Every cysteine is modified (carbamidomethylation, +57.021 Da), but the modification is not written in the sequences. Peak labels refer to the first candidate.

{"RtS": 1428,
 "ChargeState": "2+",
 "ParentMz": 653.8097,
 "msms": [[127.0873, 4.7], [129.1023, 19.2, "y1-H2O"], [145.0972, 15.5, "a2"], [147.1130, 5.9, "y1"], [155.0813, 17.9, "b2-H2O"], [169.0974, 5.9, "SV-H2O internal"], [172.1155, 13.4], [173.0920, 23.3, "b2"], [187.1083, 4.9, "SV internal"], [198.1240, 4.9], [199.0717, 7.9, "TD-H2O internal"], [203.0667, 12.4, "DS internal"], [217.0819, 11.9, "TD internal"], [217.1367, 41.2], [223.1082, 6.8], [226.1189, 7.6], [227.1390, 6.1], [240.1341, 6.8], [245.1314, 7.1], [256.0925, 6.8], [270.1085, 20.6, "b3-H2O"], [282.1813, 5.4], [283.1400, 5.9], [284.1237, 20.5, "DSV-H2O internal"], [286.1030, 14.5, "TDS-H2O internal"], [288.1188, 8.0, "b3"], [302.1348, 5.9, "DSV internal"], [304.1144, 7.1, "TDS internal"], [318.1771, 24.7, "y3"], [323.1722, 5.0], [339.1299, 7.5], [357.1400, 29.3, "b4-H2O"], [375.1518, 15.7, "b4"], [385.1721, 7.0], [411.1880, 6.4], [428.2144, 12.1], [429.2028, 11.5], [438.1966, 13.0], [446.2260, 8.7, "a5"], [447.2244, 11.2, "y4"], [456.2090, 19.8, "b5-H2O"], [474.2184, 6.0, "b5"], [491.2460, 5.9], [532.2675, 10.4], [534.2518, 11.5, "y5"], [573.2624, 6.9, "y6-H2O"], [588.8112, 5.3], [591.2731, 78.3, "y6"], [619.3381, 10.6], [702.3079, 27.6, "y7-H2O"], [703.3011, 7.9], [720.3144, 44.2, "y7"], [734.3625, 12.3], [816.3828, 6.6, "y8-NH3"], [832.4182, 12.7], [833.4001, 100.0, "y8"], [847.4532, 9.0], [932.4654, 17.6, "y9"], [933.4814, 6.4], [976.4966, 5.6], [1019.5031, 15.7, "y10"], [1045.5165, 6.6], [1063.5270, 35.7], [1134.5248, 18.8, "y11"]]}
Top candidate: ATDSVLQ(+0.98)GSEGNK
Conf.: 0.99
Modified residues: deamidation on Q7; Bond coverage: 10 of 12

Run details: Material from Homo sapiens was analysed. Proteins were cut into peptides with trypsin. Fragmentation used: HCD.